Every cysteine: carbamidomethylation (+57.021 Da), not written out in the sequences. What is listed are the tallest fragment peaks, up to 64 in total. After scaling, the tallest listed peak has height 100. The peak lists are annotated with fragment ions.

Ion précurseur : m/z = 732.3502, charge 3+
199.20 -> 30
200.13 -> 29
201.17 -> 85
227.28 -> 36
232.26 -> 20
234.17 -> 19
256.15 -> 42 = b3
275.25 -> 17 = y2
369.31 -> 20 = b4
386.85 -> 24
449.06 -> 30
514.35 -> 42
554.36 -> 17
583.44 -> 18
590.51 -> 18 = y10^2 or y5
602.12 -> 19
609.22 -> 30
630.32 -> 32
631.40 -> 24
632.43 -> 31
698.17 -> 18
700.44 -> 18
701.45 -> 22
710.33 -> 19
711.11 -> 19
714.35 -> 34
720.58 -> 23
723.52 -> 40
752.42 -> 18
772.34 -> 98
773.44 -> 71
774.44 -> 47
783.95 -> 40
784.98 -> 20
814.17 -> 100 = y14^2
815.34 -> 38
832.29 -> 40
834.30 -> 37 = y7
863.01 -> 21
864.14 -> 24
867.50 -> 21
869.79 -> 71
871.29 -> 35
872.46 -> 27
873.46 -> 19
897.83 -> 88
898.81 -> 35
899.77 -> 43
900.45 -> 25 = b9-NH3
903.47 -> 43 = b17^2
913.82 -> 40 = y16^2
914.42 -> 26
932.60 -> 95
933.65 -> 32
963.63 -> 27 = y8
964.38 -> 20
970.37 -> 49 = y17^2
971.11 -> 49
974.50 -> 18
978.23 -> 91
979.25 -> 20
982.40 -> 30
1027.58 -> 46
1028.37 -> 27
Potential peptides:
#1 AALLAQYADVTDEEDEADKK: 0.90
PTMs: none | Elemental formula: C93H147N23O38 | Mass error: +0.5 ppm | Bonds covered: 7 of 19 | From protein: Coiled-coil domain-containing protein 43 (Ccdc43, Q9CR29) | Species: Mus musculus | Order not fixed by the main ion series: A1-L3, A5-Q6, Y7-D12, E14-A17

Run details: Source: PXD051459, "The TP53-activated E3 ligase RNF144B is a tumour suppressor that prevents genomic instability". The sample was sourced from Mus musculus. The sample: material: oncogene-expressing (E1A, HRas G12V) mouse embryonic fibroblasts; genotype: control shRNA (Renilla); medium: DMEM with 10% FBS. Digestion of the proteins employed trypsin. Instrument: Orbitrap Eclipse; fragmentation: HCD. The fragment scans are low resolution (about ±0.5 m/z).